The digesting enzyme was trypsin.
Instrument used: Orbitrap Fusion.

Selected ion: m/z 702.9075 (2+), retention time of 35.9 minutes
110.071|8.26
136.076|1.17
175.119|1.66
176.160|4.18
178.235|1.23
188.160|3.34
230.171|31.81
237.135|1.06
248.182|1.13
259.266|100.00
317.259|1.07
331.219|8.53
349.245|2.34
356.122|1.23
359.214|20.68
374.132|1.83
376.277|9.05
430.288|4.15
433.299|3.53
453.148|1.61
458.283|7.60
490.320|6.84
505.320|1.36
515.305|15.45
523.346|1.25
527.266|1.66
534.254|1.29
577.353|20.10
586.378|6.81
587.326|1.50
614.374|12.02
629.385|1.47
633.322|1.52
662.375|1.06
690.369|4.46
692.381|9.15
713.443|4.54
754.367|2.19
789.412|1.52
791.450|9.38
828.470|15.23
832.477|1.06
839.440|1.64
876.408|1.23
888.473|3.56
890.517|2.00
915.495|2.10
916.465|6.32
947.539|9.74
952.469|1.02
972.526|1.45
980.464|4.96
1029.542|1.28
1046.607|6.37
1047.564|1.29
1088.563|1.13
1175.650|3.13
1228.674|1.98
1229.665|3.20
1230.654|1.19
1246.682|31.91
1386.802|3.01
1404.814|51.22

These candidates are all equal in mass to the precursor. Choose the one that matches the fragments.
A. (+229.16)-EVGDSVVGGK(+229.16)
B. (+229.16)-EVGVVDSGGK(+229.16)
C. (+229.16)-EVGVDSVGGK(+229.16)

B

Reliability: very high
What each peak is:
230.171,cleaved tag
331.219,a1+
359.214,b1+
376.277,y1+
430.288,a2+
433.299,y2+
458.283,b2+
490.320,y3+
515.305,b3+
577.353,y4+
586.378,a4+
614.374,b4+
692.381,y5+
713.443,b5+
791.450,y6+
828.470,b6+
890.517,y7+
915.495,b7+
947.539,y8+
972.526,b8+
1029.542,b9+
1046.607,y9+
1404.814,prec+